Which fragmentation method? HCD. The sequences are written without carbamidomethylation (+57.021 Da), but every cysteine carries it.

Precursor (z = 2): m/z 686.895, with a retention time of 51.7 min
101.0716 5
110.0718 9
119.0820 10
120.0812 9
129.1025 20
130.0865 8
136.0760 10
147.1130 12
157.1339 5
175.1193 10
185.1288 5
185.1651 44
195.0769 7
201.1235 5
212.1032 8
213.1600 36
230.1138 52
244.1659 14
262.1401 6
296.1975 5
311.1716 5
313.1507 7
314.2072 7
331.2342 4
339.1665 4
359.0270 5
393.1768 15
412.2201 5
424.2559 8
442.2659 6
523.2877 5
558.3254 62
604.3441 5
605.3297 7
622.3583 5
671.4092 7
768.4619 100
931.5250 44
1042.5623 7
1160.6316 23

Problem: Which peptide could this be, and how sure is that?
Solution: IVTQYPLPNTVK
Estimated confidence: high

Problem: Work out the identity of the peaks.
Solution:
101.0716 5 immonium Q
110.0718 9 ?
119.0820 10 ?
120.0812 9 ?
129.1025 20 y1-H2O
130.0865 8 y1-NH3
136.0760 10 immonium Y
147.1130 12 y1
157.1339 5 ?
175.1193 10 ?
185.1288 5 ?
185.1651 44 a2
195.0769 7 ?
201.1235 5 int. VT
212.1032 8 int. PN
213.1600 36 b2
230.1138 52 int. TQ
244.1659 14 ?
262.1401 6 ?
296.1975 5 b3-H2O
311.1716 5 ?
313.1507 7 int. PNT
314.2072 7 b3
331.2342 4 ?
339.1665 4 ?
359.0270 5 ?
393.1768 15 int. TQY
412.2201 5 int. PNTV
424.2559 8 b4-H2O
442.2659 6 b4
523.2877 5 int. PLPNT
558.3254 62 y5
604.3441 5 ?
605.3297 7 b5
622.3583 5 int. PLPNTV
671.4092 7 y6
768.4619 100 y7
931.5250 44 y8
1042.5623 7 y9-NH3
1160.6316 23 y10

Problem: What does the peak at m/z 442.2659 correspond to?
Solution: The signal at m/z 442.2659 corresponds to b4, namely the first 4 residues (IVTQ), charge 1+.

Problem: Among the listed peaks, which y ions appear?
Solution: y1, y5, y6, y7, y8 and y10.

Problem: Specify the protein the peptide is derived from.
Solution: Receptor-type tyrosine-protein phosphatase kappa (PTPRK, Q15262), residues 1245 to 1256.